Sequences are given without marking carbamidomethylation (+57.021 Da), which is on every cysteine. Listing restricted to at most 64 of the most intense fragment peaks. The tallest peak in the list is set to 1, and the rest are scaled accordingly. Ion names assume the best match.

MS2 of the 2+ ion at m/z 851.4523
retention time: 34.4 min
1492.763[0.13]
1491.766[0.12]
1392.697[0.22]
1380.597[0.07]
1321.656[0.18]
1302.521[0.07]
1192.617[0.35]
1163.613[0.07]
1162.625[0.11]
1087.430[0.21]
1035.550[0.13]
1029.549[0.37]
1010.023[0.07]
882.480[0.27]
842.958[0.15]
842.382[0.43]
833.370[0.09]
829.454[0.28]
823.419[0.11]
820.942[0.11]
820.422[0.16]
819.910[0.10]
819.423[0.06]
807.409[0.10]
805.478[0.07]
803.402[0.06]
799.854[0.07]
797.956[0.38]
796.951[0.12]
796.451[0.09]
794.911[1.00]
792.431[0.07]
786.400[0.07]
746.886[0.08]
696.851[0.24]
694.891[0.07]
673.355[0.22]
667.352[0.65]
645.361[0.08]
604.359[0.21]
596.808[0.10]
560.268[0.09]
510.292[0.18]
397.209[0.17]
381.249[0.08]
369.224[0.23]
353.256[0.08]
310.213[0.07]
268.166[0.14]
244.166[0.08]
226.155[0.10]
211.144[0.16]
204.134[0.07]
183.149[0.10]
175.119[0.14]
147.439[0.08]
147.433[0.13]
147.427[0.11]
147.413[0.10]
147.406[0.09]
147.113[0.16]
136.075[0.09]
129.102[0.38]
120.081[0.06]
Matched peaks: 175.119: y1 +R | 369.224: y3 +PP | 667.352: y6 +PNS | 882.480: y8 +SK | 1029.549: y9 +F | 1192.617: y10 +Y | 596.808: y10^2 | 1321.656: y11 +E | 1392.697: y12 +A | 696.851: y12^2 | 1491.766: y13 +V | 794.911: y14^2 +P | 211.144: b2 +IP | 310.213: b3 +V | 381.249: b4 +A | 510.292: b5 +E | 673.355: b6 +Y | 820.422: b7 +F | 1035.550: b9 +SK | 786.400: y14-NH3^2 | 183.149: a2 | 353.256: a4 | 645.361: a6 | 792.431: a7 | 226.155: internal KP | 268.166: internal PVA | 397.209: internal PVAE | 560.268: internal PVAEY | 120.081: F immonium | 136.075: Y immonium | 1492.763: y13 iso1
Call: IPVAEYFSKPNSPPR (0.99)
PTMs: none | Theoretical neutral mass: 1700.8886 Da | Mass error: +0.8 ppm | Bonds covered: 10 of 14 | Neutral mass: 1700.890 Da | Residues the ladder does not order: S8-K9, P10-S12

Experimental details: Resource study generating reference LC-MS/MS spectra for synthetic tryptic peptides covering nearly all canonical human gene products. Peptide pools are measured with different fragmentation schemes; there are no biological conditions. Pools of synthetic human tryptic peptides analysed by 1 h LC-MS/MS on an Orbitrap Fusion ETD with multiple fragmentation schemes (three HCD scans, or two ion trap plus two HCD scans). Sample conditions: run type: standard. These are HCD spectra. Source: synthetic peptides.